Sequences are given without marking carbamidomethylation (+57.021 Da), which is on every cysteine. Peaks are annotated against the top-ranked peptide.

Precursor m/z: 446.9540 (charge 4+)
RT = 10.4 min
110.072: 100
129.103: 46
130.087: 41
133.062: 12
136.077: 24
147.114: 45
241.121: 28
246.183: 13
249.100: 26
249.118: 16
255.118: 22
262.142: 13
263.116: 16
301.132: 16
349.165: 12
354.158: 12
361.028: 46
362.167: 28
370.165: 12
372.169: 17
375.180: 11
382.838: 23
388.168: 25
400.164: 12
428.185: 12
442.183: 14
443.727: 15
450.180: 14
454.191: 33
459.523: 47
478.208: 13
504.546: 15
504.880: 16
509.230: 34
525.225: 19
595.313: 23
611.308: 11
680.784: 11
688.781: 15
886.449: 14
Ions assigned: no ion series assigned
First choice: unassigned
Precursor neutral mass: 1783.787 Da

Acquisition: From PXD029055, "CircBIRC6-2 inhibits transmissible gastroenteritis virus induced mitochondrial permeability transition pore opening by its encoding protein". The sample comes from Sus scrofa domesticus. Porcine IPEC-J2 cells overexpressing Flag-tagged BIRC6-236aa were infected with the virus. Lysates were immunoprecipitated with anti-Flag or control IgG in two replicates to identify interacting proteins, and one run analysed BIRC6-236aa peptides. Conditions of this sample: strain: IPEC-J2; material: cells; genotype: overexpression of Flag-BIRC6-236aa; treatment: TGEV infection; dose: 1 MOI; time: 12 h after infection. Enzyme used for proteolysis: trypsin. Mass spectrometer Orbitrap Fusion Lumos, fragmentation HCD.